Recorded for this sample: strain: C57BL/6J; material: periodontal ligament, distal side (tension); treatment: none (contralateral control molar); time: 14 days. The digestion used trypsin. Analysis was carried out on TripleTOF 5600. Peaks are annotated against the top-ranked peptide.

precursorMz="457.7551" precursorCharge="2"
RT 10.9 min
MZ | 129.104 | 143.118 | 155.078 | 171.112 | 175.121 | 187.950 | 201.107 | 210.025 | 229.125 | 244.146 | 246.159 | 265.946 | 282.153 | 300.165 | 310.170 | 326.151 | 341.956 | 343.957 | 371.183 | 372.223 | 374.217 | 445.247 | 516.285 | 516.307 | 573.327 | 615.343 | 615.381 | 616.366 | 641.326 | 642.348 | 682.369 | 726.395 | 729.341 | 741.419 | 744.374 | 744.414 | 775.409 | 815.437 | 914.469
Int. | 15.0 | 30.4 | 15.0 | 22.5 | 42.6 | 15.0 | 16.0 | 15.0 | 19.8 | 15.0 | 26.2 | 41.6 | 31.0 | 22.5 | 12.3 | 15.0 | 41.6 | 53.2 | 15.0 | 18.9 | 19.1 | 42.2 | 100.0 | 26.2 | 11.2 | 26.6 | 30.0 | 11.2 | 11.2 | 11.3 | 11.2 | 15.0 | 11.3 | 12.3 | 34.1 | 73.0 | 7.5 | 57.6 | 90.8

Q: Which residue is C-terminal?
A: Arginine (R)

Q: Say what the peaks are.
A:
- a2, 143.118
- b2, 171.112
- y1, 175.121
- y2-NH3, 229.125
- y2, 246.159
- y3, 374.217
- y4, 445.247
- y5, 516.285
- y7-H2O, 726.395
- y7, 744.414
- y8, 815.437

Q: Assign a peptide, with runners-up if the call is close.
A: VAEVAAQAR (near certain, 99%)

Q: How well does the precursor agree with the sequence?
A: Calculated m/z 457.7563 implies an error of -2.7 ppm.

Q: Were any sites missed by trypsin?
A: Missed cleavages: none.